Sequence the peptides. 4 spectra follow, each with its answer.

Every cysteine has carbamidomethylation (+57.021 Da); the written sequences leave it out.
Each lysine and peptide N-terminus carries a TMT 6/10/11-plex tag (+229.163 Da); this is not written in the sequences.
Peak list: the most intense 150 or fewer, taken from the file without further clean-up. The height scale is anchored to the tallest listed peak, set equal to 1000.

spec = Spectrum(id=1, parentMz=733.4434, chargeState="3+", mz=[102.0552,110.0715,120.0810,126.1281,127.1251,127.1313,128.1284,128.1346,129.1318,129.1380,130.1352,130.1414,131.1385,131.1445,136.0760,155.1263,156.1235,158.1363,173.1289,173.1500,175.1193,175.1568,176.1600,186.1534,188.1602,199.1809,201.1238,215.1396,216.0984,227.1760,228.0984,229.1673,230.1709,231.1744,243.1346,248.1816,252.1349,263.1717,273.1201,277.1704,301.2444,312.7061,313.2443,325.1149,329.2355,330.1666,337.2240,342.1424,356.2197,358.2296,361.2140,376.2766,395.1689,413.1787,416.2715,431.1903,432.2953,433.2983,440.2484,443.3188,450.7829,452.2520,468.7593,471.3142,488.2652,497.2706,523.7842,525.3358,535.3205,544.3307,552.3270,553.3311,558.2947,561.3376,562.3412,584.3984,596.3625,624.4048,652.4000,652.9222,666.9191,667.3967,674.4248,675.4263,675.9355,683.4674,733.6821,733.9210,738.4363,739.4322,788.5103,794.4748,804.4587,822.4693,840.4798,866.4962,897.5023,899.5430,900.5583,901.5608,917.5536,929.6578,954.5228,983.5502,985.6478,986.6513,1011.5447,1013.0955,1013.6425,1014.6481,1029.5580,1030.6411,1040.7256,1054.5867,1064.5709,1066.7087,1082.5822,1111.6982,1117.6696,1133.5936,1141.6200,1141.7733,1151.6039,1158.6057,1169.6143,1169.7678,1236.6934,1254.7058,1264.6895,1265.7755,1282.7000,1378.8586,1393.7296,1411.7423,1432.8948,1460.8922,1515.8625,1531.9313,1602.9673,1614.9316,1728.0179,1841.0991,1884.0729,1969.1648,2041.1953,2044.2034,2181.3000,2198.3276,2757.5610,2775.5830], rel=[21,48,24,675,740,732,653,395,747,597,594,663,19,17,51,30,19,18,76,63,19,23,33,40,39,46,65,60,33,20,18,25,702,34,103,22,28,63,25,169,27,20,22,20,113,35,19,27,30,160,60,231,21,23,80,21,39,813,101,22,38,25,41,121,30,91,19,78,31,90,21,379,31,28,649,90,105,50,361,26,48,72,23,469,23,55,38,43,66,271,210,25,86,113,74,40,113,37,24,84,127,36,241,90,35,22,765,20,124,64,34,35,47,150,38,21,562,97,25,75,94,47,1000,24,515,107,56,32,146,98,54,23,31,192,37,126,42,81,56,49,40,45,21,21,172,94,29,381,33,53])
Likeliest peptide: QLIVKEYQAAYGK
ID confidence: 99%
Other contenders: none close
PTMs: only the fixed ones; Monoisotopic mass: 2197.3079 Da; Order taken from the database: none
Fragment assignments:
- y1, 376.2766
- y2, 433.2983
- y3, 596.3625
- y4, 667.3967
- y5, 738.4363
- y6, 866.4962
- y7, 1029.5580
- y8, 1158.6057
- y9, 1515.8625
- y10, 1614.9316
- y11, 1728.0179
- y12, 1841.0991
- b1, 358.2296
- b2, 471.3142
- b3, 584.3984
- b4, 683.4674
- b5, 1040.7256
- b6, 1169.7678
- b7^2, 666.9191
- b8, 1460.8922
- b9, 1531.9313
- b10, 1602.9673
- y2-17, 416.2715
- a2, 443.3188
- a6, 1141.7733
- a8, 1432.8948
- precursor, 2198.3276
- E immonium, 102.0552
- Y immonium, 136.0760
- cleaved tag, 230.1709
- reporter ion, 126.1281
- reporter ion, 127.1251
- reporter ion, 127.1313
- reporter ion, 128.1284
- reporter ion, 128.1346
- reporter ion, 129.1318
- reporter ion, 129.1380
- reporter ion, 130.1352
- reporter ion, 130.1414
- reporter ion, 131.1385
- reporter ion, 131.1445
- cleaved tag 13C, 231.1744

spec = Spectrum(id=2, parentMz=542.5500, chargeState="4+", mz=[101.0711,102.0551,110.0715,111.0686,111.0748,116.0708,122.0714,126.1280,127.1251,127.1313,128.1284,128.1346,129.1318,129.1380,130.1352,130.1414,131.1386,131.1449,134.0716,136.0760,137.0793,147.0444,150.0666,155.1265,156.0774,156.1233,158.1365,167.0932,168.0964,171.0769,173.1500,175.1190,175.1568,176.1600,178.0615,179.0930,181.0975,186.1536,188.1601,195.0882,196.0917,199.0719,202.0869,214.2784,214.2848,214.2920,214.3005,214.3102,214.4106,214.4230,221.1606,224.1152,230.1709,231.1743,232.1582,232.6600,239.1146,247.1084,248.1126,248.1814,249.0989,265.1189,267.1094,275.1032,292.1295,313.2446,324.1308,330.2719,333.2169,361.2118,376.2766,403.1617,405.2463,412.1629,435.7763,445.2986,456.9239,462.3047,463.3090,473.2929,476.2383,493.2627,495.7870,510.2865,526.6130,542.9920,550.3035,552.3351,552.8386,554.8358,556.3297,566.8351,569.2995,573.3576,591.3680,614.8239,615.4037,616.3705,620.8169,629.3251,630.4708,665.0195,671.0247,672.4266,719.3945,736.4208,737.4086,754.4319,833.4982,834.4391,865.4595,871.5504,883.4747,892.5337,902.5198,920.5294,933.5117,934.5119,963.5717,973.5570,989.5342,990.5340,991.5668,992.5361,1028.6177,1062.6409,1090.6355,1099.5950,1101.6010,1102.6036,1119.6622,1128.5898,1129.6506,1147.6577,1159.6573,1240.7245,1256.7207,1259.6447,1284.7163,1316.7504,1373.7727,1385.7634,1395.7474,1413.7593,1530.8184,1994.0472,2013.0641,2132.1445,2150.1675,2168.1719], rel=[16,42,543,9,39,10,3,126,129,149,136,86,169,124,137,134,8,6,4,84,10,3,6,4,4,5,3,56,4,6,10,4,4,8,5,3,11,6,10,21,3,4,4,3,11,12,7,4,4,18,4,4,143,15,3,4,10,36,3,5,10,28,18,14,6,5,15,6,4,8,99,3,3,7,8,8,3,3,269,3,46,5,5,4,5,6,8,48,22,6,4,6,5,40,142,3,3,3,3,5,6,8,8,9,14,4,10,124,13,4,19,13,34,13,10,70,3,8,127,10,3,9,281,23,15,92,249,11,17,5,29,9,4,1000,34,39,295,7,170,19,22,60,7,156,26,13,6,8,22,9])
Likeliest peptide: MDKSAVGHEYQSK
ID confidence: 99%
Other contenders: none close
PTMs: only the fixed ones; Monoisotopic mass: 2166.1712 Da; Order taken from the database: none
Fragment assignments:
- y1, 376.2766
- y2, 463.3090
- y2^2, 232.1582
- y3, 591.3680
- y4, 754.4319
- y5, 883.4747
- b1, 361.2118
- b2, 476.2383
- b3, 833.4982
- b4, 920.5294
- b5, 991.5668
- b6, 1090.6355
- b7, 1147.6577
- b8, 1284.7163
- b9, 1413.7593
- y2-18, 445.2986
- y3-18, 573.3576
- y4-18, 736.4208
- y4-17, 737.4086
- y5-18, 865.4595
- b4-18, 902.5198
- b5-18, 973.5570
- b7-18, 1129.6506
- b9-18, 1395.7474
- a1, 333.2169
- a4, 892.5337
- a5, 963.5717
- a6, 1062.6409
- a7, 1119.6622
- a8, 1256.7207
- a9, 1385.7634
- internal-GH-28, 167.0932
- internal-GH, 195.0882
- internal-HE-28, 239.1146
- internal-HE-18, 249.0989
- internal-HE, 267.1094
- internal-YQ, 292.1295
- internal-GHE, 324.1308
- internal-DK, 473.2929
- internal-KSAV, 615.4037
- Q immonium, 101.0711
- E immonium, 102.0551
- H immonium, 110.0715
- Y immonium, 136.0760
- cleaved tag, 230.1709
- reporter ion, 126.1280
- reporter ion, 127.1251
- reporter ion, 127.1313
- reporter ion, 128.1284
- reporter ion, 128.1346
- reporter ion, 129.1318
- reporter ion, 129.1380
- reporter ion, 130.1352
- reporter ion, 130.1414
- reporter ion, 131.1386
- reporter ion, 131.1449
- H immonium 13C, 111.0748
- Y immonium 13C, 137.0793
- internal-GH-28 13C, 168.0964
- internal-GH 13C, 196.0917
- cleaved tag 13C, 231.1743

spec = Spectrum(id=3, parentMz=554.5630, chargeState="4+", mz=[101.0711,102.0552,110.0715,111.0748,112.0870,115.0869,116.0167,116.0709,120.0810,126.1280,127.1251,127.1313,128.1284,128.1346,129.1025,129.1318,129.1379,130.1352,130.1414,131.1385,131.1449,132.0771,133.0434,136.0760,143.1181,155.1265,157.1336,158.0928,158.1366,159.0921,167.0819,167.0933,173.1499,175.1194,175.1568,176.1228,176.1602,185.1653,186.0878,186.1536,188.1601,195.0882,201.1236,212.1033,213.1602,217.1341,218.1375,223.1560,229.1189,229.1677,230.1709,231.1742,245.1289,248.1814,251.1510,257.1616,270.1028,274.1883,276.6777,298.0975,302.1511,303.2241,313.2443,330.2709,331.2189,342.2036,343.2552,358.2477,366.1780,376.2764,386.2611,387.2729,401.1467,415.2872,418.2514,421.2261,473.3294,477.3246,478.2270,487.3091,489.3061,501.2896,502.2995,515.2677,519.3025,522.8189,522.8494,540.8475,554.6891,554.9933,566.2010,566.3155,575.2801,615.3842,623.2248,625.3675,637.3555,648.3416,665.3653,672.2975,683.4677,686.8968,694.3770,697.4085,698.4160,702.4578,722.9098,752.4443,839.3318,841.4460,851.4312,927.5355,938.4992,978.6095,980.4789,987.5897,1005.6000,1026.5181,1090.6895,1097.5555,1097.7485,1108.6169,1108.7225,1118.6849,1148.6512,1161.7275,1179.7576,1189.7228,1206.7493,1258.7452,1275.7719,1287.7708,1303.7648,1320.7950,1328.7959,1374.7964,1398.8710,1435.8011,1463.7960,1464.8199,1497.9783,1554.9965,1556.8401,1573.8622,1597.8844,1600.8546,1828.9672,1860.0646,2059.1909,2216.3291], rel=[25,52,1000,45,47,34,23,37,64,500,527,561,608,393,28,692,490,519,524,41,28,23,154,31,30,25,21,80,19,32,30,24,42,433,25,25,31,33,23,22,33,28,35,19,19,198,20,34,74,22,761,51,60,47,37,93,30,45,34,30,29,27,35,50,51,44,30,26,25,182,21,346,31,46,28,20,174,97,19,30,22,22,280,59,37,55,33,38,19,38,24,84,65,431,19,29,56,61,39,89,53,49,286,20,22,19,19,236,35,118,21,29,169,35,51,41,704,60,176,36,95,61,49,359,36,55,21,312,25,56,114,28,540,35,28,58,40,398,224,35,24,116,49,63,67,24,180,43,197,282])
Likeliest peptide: TSTEKLANCHLDLVR
ID confidence: 99%
Other contenders: none close
PTMs: only the fixed ones; Monoisotopic mass: 2214.2196 Da; Order taken from the database: none
Fragment assignments:
- y1, 175.1194
- y2, 274.1883
- y3, 387.2729
- y4, 502.2995
- y5, 615.3842
- y6, 752.4443
- y8, 1026.5181
- y9, 1097.5555
- y12^3, 566.3155
- b1, 331.2189
- b2, 418.2514
- b3, 519.3025
- b4, 648.3416
- b5, 1005.6000
- b6, 1118.6849
- b7, 1189.7228
- b8, 1303.7648
- b9, 1463.7960
- b10, 1600.8546
- b12, 1828.9672
- y1-17, 158.0928
- y2-17, 257.1616
- b3-18, 501.2896
- b5-18, 987.5897
- a1, 303.2241
- a6, 1090.6895
- a7, 1161.7275
- a8, 1275.7719
- a9, 1435.8011
- internal-LV-28, 185.1653
- internal-AN, 186.0878
- internal-LD-28, 201.1236
- internal-LV, 213.1602
- internal-HL-28, 223.1560
- internal-LD, 229.1189
- internal-HL, 251.1510
- internal-CH-28, 270.1028
- internal-CH, 298.0975
- internal-LDL, 342.2036
- internal-HLD, 366.1780
- internal-EK, 487.3091
- E immonium, 102.0552
- H immonium, 110.0715
- R-17 immonium, 112.0870
- C(cam) immonium, 133.0434
- cleaved tag, 230.1709
- reporter ion, 126.1280
- reporter ion, 127.1251
- reporter ion, 127.1313
- reporter ion, 128.1284
- reporter ion, 128.1346
- reporter ion, 129.1318
- reporter ion, 129.1379
- reporter ion, 130.1352
- reporter ion, 130.1414
- reporter ion, 131.1385
- reporter ion, 131.1449
- H immonium 13C, 111.0748
- y1 13C, 176.1228
- cleaved tag 13C, 231.1742

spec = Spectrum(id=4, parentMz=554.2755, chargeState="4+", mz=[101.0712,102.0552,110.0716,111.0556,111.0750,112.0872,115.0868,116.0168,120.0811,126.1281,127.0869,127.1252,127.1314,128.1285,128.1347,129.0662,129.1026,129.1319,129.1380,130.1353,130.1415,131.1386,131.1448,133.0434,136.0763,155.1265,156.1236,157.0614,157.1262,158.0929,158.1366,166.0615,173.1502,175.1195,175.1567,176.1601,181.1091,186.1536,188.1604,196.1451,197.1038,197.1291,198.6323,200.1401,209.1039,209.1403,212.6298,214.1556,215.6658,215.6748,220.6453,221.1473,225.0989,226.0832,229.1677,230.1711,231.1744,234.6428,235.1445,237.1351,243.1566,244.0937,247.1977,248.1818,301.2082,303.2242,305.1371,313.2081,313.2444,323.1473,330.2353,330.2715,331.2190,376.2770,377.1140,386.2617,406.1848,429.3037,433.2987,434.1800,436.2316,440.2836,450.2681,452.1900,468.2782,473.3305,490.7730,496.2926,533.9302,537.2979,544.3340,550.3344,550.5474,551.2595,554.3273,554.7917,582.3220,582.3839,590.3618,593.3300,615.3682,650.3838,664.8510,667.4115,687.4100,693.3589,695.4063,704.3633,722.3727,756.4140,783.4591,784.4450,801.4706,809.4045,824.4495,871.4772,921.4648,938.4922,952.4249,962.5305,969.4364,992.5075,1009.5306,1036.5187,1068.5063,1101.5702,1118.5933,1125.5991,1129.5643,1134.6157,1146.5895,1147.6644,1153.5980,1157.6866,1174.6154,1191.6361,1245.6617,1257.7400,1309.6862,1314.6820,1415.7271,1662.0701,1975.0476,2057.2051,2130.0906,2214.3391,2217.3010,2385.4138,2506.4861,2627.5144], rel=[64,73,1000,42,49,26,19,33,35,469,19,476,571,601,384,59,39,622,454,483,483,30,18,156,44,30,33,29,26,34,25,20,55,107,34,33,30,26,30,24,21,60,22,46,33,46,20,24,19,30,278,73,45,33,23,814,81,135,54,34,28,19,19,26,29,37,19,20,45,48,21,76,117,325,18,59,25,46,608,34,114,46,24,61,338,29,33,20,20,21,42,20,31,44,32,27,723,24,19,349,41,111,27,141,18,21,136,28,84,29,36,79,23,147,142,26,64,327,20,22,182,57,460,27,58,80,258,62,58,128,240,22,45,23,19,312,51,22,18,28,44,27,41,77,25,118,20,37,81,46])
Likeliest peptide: THNIENAHVCSECGK
ID confidence: 99%
Other contenders: none close
PTMs: only the fixed ones; Monoisotopic mass: 2213.0723 Da; Order taken from the database: none
Fragment assignments:
- y1, 376.2770
- y2, 433.2987
- y3, 593.3300
- y4, 722.3727
- y5, 809.4045
- y6, 969.4364
- y7, 1068.5063
- b1, 331.2190
- b2, 468.2782
- b2^2, 234.6428
- b3, 582.3220
- b4, 695.4063
- b5, 824.4495
- b6, 938.4922
- b7, 1009.5306
- b8, 1146.5895
- b9, 1245.6617
- y4-18, 704.3633
- b2-18, 450.2681
- b6-17, 921.4648
- b7-17, 992.5075
- b8-17, 1129.5643
- a1, 303.2242
- a2, 440.2836
- a4, 667.4115
- a8, 1118.5933
- internal-AH-28, 181.1091
- internal-AH, 209.1039
- internal-HV-28, 209.1403
- internal-EN-18, 226.0832
- internal-HV, 237.1351
- internal-EN, 244.0937
- internal-NAH, 323.1473
- internal-CSE, 377.1140
- internal-ENAH, 452.1900
- E immonium, 102.0552
- H immonium, 110.0716
- C(cam) immonium, 133.0434
- cleaved tag, 230.1711
- reporter ion, 126.1281
- reporter ion, 127.1252
- reporter ion, 127.1314
- reporter ion, 128.1285
- reporter ion, 128.1347
- reporter ion, 129.1319
- reporter ion, 129.1380
- reporter ion, 130.1353
- reporter ion, 130.1415
- reporter ion, 131.1386
- reporter ion, 131.1448
- H immonium 13C, 111.0750
- cleaved tag 13C, 231.1744
- b2^2 13C, 235.1445

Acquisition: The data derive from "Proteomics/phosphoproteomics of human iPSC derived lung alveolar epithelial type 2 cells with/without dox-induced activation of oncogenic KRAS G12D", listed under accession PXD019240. Sample source (organism): Homo sapiens. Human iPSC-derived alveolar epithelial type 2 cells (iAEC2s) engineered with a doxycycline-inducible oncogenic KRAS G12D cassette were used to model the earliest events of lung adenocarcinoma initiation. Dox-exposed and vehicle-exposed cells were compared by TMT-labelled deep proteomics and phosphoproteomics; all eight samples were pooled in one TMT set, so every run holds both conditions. Proteins were cut into peptides with trypsin. Acquisition was done on Q Exactive HF-X. Multiply charged fragments may be listed at their singly charged m/z, since the data were charge-deconvoluted.